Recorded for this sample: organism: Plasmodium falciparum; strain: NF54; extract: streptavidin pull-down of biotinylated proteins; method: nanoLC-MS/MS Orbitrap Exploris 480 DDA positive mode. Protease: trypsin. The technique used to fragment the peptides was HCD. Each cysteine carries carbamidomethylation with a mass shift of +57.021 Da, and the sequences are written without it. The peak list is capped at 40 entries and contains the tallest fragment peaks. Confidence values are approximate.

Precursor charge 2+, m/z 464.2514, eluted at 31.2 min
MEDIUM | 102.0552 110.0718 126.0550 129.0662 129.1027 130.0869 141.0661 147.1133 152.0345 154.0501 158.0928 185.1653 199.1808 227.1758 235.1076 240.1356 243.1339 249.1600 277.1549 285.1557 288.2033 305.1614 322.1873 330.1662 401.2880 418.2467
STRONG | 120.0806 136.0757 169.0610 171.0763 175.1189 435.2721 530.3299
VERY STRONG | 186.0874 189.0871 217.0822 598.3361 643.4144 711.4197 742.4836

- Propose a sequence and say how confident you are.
  1. SELYLFR (0.99)

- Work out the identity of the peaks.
  175.12 y1; 322.19 y2; 435.27 y3; 598.34 y4; 711.42 y5; 217.08 b2; 330.17 b3; 158.09 y1-NH3; 305.16 y2-NH3; 418.25 y3-NH3; 189.09 a2; 243.13 internal EL; 249.16 internal LY-CO; 277.15 internal LY; 102.06 imm(E); 120.08 imm(F); 136.08 imm(Y)
Likely co-fragmented peptide: GQVLELLR (2+, m/z 464.29): 186.09 b2; 285.16 b3; 288.20 y2; 401.29 y3; 530.33 y4; 643.41 y5; 742.48 y6